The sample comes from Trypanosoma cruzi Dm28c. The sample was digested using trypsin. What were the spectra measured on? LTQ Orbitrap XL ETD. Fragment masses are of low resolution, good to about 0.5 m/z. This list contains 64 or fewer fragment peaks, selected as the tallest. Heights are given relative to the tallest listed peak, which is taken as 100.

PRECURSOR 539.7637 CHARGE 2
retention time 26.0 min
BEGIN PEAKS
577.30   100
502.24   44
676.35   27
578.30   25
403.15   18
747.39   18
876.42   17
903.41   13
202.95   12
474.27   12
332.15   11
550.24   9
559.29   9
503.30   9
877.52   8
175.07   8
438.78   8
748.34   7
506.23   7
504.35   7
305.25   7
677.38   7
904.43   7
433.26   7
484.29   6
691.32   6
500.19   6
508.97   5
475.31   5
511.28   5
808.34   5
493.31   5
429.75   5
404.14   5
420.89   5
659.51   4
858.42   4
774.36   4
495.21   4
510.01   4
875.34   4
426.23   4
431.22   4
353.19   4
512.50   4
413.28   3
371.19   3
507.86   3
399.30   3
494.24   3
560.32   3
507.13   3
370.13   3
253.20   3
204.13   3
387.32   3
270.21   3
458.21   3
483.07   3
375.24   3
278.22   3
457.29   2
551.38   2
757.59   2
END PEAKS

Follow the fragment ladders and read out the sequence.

Given a precursor m/z of 539.7637 and a charge of 2+, the neutral mass equals 1077.513 Da.

The y series is read from the C-terminus and starts from water plus a proton (19.018):
y2 204.13: +185.11 = possibly A + N, or G + K/Q (order not shown)
y3 305.25: +101.12 = T
y4 433.26: +128.01 = K/Q
y6 577.30: +144.04 = possibly G + S (order not shown)
y7 676.35: +99.05 = V
y8 747.39: +71.04 = A
y9 876.42: +129.03 = E
Taking the last y ion from MH+ leaves 202.10 = possibly A + M, or D + S, or T + T (order not shown)

b ions read from the N-terminal end; the starting point is a proton (1.007):
b2 202.95: +201.94 = possibly A + M, or D + S, or T + T (order not shown)
b3 332.15: +129.20 = E
b4 403.15: +71.00 = A
b5 502.24: +99.09 = V
b6 559.29: +57.05 = G
b8 774.36: +215.07 = possibly K/Q + S, or N + T (order not shown)
b9 875.34: +100.98 = T
Spacing between the final b ion and MH+ minus water: 185.17 = possibly A + N, or G + K/Q (order not shown)

From b 559.29, y 433.26 and the neutral mass: 86.98 = S

The steps fix (201.94 Da)EAVGS(K/Q)T(185.11 Da), where a mass stands for residues that they leave open.

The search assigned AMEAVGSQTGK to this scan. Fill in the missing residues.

201.94 Da is AM, whose residues add up to 202.078.
185.11 Da is GK, whose residues add up to 185.116.
The whole peptide comes to 1077.512 Da, against 1077.513 measured.

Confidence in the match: very high
Peak identities:
  204.13 y2
  305.25 y3
  433.26 y4
  577.30 y6
  676.35 y7
  747.39 y8
  876.42 y9
  438.78 y9++
  202.95 b2
  332.15 b3
  403.15 b4
  502.24 b5
  559.29 b6
  774.36 b8
  875.34 b9
  484.29 b5-H2O
  175.07 a2
  375.24 a4
  474.27 a5
  404.14 b4 isotope
  578.30 y6 isotope
  677.38 y7 isotope
  748.34 y8 isotope
  877.52 y9 isotope